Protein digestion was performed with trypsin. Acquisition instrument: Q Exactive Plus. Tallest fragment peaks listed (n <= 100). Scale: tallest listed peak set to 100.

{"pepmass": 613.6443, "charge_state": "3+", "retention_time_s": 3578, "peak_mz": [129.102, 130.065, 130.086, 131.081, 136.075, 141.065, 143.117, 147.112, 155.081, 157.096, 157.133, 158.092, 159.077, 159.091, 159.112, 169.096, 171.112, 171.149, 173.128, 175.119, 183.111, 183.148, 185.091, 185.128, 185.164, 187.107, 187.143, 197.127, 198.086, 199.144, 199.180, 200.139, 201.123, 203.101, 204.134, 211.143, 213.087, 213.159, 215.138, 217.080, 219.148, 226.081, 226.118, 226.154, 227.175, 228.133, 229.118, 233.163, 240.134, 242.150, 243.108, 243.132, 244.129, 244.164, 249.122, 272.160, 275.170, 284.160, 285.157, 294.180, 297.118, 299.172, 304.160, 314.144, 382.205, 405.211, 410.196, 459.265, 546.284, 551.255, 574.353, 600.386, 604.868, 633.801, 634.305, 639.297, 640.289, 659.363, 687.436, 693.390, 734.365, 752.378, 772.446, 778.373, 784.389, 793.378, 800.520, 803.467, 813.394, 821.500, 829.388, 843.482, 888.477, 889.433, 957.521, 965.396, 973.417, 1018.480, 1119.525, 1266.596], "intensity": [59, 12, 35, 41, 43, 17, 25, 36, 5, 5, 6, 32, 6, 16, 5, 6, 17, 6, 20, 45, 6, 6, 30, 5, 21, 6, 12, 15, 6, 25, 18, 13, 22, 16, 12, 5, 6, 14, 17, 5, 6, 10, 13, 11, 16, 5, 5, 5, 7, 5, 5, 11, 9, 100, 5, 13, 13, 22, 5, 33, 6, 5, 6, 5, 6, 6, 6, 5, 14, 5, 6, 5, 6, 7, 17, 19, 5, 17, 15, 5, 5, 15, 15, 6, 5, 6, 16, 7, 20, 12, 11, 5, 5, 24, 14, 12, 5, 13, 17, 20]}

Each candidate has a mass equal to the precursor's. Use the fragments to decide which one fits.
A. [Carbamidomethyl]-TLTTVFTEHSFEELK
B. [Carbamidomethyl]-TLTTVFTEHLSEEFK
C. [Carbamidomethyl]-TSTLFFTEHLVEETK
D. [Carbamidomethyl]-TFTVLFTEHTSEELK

Selected: B, [Carbamidomethyl]-TLTTVFTEHLSEEFK. Tally of matched b and y ions: 10 for A, 12 for B, 2 for C and 2 for D.

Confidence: probable, 85%
Interpreted peaks: 147.11 -> y1, 294.18 -> y2, 639.30 -> y5, 752.38 -> y6, 889.43 -> y7, 1018.48 -> y8, 1119.53 -> y9, 1266.60 -> y10, 633.80 -> y10++, 784.39 -> y13++, 159.08 -> b1, 272.16 -> b2, 129.10 -> y1-H2O, 130.09 -> y1-NH3, 405.21 -> y3-H2O, 734.37 -> y6-H2O, 131.08 -> a1, 244.16 -> a2